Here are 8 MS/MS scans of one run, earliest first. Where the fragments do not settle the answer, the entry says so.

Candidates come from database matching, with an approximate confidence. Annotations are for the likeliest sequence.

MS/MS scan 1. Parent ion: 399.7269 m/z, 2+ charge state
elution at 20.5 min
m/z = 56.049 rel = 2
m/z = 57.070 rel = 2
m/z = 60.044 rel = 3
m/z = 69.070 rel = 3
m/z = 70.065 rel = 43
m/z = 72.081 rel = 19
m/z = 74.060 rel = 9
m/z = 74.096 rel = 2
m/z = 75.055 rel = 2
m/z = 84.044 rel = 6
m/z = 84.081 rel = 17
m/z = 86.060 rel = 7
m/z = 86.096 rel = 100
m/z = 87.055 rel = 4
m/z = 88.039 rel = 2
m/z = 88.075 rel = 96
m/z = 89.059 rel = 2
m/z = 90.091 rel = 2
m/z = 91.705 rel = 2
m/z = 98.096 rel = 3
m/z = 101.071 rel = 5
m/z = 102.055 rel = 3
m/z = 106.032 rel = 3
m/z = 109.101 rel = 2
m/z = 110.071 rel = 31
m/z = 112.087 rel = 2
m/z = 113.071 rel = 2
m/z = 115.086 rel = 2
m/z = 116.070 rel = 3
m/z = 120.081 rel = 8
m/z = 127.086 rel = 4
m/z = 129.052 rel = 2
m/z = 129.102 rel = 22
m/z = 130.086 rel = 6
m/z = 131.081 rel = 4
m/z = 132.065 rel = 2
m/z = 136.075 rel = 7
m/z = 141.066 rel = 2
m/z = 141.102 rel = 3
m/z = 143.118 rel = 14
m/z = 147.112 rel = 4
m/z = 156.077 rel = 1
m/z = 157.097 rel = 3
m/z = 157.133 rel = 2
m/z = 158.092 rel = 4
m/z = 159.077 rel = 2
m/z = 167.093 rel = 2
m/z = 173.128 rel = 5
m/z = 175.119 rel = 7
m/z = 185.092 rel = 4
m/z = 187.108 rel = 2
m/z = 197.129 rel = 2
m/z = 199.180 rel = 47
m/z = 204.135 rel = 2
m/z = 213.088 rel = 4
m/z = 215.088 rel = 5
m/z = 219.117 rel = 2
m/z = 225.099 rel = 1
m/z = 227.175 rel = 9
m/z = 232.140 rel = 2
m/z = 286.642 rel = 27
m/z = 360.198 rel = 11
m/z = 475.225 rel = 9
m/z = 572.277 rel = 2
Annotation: 70.07 (immonium P), 84.04 (immonium Q-NH3), 86.10 (immonium L/I), 88.04 (immonium D), 101.07 (immonium Q), 112.09 (immonium R-NH3), 158.09 (y1-NH3), 175.12 (y1), 185.09 (internal PD-CO), 199.18 (a2), 213.09 (internal PD), 227.18 (b2), 232.14 (y2), 286.64 (y5 2+), 360.20 (y3), 475.23 (y4), 572.28 (y5)
Top candidate: ILPDQGR (prob. 0.60)
Neutral mass: 797.439 Da

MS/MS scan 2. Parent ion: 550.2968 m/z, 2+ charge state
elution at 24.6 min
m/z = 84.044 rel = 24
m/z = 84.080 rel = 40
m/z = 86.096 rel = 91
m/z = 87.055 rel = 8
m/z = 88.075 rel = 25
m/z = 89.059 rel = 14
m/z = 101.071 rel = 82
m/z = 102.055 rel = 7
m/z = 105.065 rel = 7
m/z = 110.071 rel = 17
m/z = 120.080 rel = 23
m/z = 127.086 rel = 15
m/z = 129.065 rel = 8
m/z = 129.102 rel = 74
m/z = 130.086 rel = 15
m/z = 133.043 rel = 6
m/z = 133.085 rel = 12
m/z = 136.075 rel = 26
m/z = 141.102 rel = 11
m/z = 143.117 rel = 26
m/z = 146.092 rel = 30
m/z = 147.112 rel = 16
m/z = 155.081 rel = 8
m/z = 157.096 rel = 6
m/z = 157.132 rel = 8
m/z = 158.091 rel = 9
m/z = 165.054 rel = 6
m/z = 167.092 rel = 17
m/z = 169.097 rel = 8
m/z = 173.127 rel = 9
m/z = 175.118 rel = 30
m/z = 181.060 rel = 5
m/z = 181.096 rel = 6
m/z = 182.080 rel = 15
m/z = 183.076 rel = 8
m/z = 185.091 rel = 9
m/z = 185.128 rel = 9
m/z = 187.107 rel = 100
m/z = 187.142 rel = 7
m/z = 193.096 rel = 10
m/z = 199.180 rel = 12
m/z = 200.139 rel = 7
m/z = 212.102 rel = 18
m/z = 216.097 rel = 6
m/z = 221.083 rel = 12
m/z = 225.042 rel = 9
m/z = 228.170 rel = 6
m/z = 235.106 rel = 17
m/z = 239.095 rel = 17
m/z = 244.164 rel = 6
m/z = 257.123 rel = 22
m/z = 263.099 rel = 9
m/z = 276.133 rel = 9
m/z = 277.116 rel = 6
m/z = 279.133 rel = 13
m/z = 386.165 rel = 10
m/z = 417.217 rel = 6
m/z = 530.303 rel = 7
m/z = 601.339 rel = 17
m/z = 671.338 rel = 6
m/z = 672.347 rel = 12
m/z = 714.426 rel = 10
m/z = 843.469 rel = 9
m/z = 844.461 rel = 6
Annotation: 84.04 (immonium E-H2O), 86.10 (immonium L/I), 87.06 (immonium N), 101.07 (a1), 102.06 (immonium E), 129.07 (b1), 158.09 (y1-NH3), 175.12 (y1), 257.12 (b2), 386.17 (b3), 417.22 (y3), 530.30 (y4), 601.34 (y5), 714.43 (y6), 843.47 (y7)
Top candidate: [+57.0215]-AQEIALQNR (prob. 0.75)
Neutral mass: 1098.579 Da

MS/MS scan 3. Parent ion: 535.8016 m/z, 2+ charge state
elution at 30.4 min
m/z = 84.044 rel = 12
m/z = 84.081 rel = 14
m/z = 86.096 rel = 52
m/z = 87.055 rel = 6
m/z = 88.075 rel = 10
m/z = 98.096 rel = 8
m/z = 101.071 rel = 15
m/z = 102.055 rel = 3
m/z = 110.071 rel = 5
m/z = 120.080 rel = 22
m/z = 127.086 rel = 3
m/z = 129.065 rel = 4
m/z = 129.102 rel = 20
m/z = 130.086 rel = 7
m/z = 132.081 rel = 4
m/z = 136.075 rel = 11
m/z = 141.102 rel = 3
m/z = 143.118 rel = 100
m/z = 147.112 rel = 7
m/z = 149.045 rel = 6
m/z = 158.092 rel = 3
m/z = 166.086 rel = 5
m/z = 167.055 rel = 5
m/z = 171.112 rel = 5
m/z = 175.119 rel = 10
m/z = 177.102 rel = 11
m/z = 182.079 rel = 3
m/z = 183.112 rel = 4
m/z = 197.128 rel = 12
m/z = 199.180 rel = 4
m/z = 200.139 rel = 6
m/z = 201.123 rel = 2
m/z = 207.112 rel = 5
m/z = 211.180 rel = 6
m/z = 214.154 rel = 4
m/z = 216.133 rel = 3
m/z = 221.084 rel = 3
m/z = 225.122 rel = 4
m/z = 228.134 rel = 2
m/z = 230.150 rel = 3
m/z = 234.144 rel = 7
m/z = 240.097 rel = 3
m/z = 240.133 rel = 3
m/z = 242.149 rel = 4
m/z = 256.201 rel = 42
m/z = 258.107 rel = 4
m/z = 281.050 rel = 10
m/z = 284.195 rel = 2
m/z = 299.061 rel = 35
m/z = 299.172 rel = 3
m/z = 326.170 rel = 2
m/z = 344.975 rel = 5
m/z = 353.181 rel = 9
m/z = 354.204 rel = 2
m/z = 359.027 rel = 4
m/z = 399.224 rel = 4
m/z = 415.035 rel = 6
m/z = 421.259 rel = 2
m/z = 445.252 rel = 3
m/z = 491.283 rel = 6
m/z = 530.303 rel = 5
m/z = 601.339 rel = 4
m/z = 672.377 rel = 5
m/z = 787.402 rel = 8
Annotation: 86.10 (immonium L/I), 87.06 (immonium N), 101.07 (internal AG-CO), 129.07 (internal AG), 143.12 (a1), 158.09 (y1-NH3), 171.11 (b1), 175.12 (y1), 200.14 (internal NL-CO), 228.13 (internal NL), 256.20 (a2), 258.11 (internal DAA), 284.20 (b2), 299.17 (internal ANL), 399.22 (b3), 530.30 (y5), 601.34 (y6), 672.38 (y7), 787.40 (y8)
Top candidate: [+57.0215]-LLDAAGANLR (prob. 0.75)
Neutral mass: 1069.589 Da

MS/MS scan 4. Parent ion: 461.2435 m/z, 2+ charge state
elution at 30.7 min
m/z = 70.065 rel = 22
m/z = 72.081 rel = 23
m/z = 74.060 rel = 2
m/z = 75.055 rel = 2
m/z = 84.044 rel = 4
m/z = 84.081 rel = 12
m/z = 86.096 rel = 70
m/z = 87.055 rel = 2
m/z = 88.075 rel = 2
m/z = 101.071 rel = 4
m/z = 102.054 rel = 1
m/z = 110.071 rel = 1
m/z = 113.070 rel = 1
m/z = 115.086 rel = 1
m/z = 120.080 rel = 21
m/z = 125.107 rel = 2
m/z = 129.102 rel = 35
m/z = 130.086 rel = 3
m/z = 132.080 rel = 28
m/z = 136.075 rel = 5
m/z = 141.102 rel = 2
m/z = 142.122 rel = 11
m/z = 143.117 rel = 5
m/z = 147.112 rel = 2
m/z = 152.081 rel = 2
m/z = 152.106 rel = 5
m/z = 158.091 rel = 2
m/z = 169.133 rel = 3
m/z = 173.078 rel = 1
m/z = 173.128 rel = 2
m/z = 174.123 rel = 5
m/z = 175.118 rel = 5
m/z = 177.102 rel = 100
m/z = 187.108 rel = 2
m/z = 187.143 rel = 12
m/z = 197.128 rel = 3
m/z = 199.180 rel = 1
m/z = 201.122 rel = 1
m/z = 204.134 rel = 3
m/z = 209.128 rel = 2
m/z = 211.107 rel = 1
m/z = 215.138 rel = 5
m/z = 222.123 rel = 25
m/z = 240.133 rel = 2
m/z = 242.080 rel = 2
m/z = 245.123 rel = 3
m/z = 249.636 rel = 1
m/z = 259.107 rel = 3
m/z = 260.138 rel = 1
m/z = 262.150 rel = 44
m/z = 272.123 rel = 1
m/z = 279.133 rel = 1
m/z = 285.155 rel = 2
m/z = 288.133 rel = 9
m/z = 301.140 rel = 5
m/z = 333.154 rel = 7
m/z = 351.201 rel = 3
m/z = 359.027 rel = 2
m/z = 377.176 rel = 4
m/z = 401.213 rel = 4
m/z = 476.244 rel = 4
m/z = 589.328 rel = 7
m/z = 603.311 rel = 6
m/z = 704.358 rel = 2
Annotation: 72.08 (immonium V), 84.04 (immonium Q-NH3), 86.10 (immonium L/I), 101.07 (immonium Q), 120.08 (immonium F), 158.09 (y1-NH3), 175.12 (y1), 177.10 (a1), 245.12 (y2-NH3), 262.15 (y2), 333.15 (b2), 377.18 (y3), 476.24 (y4), 589.33 (y5)
Top candidate: [+57.0215]-FQLVDSR (prob. 0.70)
Neutral mass: 920.472 Da

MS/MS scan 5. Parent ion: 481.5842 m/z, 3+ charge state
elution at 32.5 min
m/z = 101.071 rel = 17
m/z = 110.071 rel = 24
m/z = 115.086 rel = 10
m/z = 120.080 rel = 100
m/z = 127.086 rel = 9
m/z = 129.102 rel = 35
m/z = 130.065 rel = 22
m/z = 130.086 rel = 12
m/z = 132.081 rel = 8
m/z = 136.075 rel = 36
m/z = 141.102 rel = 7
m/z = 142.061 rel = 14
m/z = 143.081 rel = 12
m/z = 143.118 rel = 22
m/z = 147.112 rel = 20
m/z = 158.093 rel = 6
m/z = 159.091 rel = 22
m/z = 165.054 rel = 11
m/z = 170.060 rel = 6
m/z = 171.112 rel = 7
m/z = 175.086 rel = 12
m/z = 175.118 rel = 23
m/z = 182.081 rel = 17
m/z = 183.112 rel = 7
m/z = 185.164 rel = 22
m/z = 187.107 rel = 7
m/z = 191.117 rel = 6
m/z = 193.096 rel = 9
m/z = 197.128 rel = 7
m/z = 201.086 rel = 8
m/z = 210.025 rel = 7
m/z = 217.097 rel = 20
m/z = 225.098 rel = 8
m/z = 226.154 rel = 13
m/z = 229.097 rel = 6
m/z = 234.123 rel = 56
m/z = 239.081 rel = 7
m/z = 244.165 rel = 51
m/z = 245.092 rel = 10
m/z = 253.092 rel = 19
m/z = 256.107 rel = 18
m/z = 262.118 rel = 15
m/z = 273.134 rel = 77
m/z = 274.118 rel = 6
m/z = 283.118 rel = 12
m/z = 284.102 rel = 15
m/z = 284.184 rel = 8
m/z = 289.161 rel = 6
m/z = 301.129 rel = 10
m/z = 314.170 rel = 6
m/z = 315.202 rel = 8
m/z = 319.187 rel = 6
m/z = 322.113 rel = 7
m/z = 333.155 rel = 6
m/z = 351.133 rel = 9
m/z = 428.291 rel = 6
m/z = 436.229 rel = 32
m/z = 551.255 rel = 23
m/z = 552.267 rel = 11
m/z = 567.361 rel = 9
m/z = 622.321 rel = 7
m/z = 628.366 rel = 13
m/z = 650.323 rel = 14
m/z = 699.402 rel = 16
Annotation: 101.07 (immonium Q), 110.07 (immonium H), 120.08 (immonium F), 158.09 (y1-NH3), 175.12 (y1), 185.16 (a2), 289.16 (y2), 436.23 (y3), 551.26 (y4), 650.32 (y5)
Top candidate: VIDHSIQVDFNR (prob. 0.95)
Neutral mass: 1441.731 Da
Order taken from the database: V1-Q7

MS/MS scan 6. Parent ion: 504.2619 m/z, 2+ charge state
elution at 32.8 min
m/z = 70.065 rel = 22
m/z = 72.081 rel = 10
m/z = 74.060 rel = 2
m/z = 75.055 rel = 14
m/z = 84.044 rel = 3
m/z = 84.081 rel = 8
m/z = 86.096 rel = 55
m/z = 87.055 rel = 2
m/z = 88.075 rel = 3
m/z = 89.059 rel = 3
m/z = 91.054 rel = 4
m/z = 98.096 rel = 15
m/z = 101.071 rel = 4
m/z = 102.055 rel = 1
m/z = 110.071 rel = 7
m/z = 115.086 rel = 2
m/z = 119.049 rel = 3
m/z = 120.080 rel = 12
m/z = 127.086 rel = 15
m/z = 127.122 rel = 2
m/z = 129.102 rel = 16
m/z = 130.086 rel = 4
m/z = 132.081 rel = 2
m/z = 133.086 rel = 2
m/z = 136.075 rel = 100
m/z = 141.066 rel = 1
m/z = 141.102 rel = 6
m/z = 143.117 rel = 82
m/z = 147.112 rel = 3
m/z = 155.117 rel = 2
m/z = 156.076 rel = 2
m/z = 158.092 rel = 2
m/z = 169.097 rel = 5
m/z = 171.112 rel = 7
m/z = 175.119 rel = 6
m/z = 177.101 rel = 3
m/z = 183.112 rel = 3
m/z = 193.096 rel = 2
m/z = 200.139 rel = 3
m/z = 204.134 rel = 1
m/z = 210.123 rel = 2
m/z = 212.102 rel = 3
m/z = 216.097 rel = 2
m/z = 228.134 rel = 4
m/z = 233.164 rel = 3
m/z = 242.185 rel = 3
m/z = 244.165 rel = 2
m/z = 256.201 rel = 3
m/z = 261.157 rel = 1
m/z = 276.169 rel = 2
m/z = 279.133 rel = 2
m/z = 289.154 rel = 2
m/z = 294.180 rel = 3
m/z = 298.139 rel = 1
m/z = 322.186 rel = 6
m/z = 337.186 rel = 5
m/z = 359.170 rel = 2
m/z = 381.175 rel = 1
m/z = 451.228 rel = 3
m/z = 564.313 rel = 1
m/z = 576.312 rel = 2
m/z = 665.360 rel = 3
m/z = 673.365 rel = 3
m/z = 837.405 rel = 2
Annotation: 74.06 (immonium T), 84.04 (immonium E-H2O), 86.10 (immonium L/I), 102.06 (immonium E), 120.08 (immonium F), 143.12 (a1), 158.09 (y1-NH3), 171.11 (b1), 175.12 (y1), 200.14 (a2), 210.12 (b2-H2O), 228.13 (b2), 322.19 (y2), 451.23 (y3), 564.31 (y4), 665.36 (y5), 837.41 (y7)
Top candidate: [+57.0215]-IGDTIEFR (prob. 0.75)
Neutral mass: 1006.509 Da

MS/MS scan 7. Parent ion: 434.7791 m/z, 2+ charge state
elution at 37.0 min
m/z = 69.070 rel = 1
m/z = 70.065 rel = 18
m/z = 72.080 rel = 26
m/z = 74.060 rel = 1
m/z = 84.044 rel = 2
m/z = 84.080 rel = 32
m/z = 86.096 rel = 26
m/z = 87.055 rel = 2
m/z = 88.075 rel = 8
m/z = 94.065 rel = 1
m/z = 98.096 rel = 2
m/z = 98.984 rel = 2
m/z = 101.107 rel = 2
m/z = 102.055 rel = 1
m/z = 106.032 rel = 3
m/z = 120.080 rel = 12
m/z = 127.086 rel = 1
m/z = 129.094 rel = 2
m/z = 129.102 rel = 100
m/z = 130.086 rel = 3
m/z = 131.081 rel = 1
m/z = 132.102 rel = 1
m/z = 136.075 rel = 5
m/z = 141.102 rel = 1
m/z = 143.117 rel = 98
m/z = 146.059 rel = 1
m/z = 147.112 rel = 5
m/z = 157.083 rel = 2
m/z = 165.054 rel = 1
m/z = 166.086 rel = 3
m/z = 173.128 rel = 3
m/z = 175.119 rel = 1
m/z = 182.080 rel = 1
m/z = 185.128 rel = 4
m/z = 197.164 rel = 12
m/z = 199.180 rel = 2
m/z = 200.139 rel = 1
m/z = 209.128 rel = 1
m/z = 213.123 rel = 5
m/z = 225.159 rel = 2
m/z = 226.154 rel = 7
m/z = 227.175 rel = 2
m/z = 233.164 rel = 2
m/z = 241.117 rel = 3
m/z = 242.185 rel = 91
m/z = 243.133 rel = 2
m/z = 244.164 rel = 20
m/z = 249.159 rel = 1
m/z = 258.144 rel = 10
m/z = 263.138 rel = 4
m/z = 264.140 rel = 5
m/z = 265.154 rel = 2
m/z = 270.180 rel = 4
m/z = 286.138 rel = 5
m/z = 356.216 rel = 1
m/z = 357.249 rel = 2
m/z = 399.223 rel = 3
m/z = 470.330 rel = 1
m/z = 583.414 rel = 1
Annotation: 70.07 (immonium P), 72.08 (immonium V), 84.04 (immonium E-H2O), 84.08 (immonium K-NH3), 86.10 (immonium L/I), 101.11 (immonium K), 102.06 (immonium E), 129.10 (a1), 130.09 (y1-NH3), 147.11 (y1), 226.15 (y2-H2O), 244.16 (y2), 258.14 (a2), 286.14 (b2), 356.22 (internal ELL), 357.25 (y3), 399.22 (b3), 470.33 (y4), 583.41 (y5)
Top candidate: [+57.0215]-VELLLPK (prob. 0.70)
Neutral mass: 867.544 Da

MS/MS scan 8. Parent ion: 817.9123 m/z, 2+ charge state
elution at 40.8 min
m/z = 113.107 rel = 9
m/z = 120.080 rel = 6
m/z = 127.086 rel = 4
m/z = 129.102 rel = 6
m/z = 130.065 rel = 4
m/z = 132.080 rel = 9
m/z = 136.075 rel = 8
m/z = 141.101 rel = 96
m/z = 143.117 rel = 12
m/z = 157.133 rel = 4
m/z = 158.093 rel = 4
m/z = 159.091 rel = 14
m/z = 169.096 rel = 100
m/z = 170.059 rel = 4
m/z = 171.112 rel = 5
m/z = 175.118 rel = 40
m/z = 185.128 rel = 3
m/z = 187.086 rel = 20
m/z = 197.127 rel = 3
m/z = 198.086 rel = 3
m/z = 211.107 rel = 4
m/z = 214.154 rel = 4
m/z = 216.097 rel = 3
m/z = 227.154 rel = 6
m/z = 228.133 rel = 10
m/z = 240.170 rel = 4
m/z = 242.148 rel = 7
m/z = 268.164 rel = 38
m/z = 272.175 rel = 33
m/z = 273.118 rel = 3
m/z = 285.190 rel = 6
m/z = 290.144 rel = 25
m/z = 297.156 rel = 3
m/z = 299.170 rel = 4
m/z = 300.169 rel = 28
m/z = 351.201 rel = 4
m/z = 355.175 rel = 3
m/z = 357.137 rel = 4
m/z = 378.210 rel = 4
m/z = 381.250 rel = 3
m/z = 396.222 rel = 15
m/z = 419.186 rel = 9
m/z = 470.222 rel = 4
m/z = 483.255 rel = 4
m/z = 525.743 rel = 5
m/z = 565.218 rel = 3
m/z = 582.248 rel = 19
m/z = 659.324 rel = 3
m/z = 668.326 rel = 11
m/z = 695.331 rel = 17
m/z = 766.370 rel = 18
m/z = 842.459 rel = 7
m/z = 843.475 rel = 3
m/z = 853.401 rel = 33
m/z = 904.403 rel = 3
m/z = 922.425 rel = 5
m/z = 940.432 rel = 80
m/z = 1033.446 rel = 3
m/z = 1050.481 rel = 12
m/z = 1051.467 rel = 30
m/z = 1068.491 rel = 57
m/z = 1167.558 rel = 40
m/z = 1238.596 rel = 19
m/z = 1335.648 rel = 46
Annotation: 136.08 (immonium Y), 141.10 (internal PA-CO), 143.12 (internal AV-CO), 157.13 (internal AL-CO), 158.09 (y1-NH3), 159.09 (immonium W), 169.10 (internal PA), 171.11 (internal AV), 175.12 (y1), 185.13 (internal AL), 198.09 (internal QS-H2O), 216.10 (internal QS), 228.13 (internal VQ), 268.16 (internal PAV), 272.18 (a2), 273.12 (y2-NH3), 290.14 (y2), 299.17 (internal AVQ), 300.17 (b2), 355.18 (internal WPA), 396.22 (internal PAVQ), 419.19 (y3), 483.26 (internal PAVQS), 525.74 (y9-H2O 2+), 565.22 (y4-NH3), 582.25 (y4), 659.32 (y12-H2O 2+), 668.33 (y12 2+), 695.33 (y5), 766.37 (y6), 853.40 (y7), 922.43 (y8-H2O), 940.43 (y8), 1050.48 (y9-H2O), 1051.47 (y9-NH3), 1068.49 (y9), 1167.56 (y10), 1238.60 (y11), 1335.65 (y12)
Top candidate: IWPAVQSSALYEDR (prob. 0.99)
Neutral mass: 1633.810 Da
Order taken from the database: I1-W2

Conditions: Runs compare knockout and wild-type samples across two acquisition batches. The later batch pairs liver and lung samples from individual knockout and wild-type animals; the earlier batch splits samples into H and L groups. Protease for the digest: trypsin. Which fragmentation method? HCD.